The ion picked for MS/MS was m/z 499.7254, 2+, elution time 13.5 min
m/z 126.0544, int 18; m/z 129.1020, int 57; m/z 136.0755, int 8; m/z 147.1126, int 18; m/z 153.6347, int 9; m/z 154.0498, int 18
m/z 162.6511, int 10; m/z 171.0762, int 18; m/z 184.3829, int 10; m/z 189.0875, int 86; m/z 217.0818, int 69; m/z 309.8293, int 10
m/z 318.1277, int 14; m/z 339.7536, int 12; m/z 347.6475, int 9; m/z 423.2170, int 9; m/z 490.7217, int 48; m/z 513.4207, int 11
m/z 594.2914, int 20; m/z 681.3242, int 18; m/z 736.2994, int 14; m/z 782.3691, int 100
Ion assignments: y1 (147.1126); y3 (423.2170); y5 (594.2914); y6 (681.3242); y7 (782.3691); b2 (217.0818); b3 (318.1277); y1-H2O (129.1020); a2 (189.0875); precursor-H2O++ (490.7217)
Putative peptide: SETSGNFEK
P(correct): 99%
Modifications: none
Formula: C41H63N11O18
Calculated monoisotopic mass: 997.4353 Da
Mass error: +1.0 ppm
Intensity explained: 75%
From protein: Annexin A7 (nxnA, P24639)
Neutral mass: 997.436 Da
Stretches of unproven order: S1-E2, G5-N6, F7-E8

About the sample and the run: The biological material was derived from Dictyostelium discoideum. O-fucosylated proteins of Dictyostelium discoideum slugs were captured by immunoprecipitation with anti-O-Ser-fucose antibodies. Wild-type AX3 was compared with a spy knockout lacking the O-fucosyltransferase, using three biological replicates with three technical replicates each. Experimental condition: strain: AX3; genotype: wild type; treatment: immunoprecipitation with anti-O-Ser-fucose antibody; extract: anti-FOS immunoprecipitate. Digest: trypsin. Fragment spectra were generated by HCD and measured on Q Exactive Plus.